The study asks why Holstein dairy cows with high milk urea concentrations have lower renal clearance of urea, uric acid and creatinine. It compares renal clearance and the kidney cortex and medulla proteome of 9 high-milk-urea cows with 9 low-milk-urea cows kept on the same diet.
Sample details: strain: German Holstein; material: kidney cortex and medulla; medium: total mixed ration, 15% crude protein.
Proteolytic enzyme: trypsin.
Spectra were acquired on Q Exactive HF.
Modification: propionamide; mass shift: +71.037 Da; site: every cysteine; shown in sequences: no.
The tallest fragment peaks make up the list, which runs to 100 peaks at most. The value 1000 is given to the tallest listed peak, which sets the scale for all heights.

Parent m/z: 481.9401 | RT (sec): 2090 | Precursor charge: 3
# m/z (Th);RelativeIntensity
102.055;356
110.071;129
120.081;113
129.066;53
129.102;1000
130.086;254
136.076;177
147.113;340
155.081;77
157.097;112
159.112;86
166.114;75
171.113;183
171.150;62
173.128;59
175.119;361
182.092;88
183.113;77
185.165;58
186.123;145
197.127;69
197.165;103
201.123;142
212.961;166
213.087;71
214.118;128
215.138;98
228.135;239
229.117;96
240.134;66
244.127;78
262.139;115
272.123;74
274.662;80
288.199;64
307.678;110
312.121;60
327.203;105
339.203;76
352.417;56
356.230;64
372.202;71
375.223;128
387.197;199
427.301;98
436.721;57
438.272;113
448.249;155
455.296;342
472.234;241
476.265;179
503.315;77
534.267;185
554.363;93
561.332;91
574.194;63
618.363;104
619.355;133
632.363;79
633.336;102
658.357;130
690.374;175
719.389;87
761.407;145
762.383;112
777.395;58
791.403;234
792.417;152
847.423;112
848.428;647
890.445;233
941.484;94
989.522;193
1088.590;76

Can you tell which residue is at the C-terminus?
K = lysine.

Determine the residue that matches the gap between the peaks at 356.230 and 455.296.
The spacing comes out at 99.066. That corresponds to valine (V), residue mass 99.068.

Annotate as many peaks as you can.
y1-H2O (129.102), immonium E (102.055), b4 (455.296), y1 (147.113), y1-NH3 (130.086), y7 (890.445), y8 (989.522), parent-NH3^3 (476.265), y6 (761.407), y11^2 (658.357), y3 (375.223), y2 (262.139), b4-NH3 (438.272), y5-H2O^2 (307.678), int LNV (327.203), a4 (427.301), b8 (941.484), b5 (554.363), y5 (632.363), y2-H2O (244.127), y4 (503.315), y9 (1088.590), b3-NH3 (339.203), y6-H2O^2 (372.202), b3 (356.230), y7-H2O^2 (436.721)

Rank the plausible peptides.
KLNVVEQ(deam)EKIDK
Estimated confidence: 0.98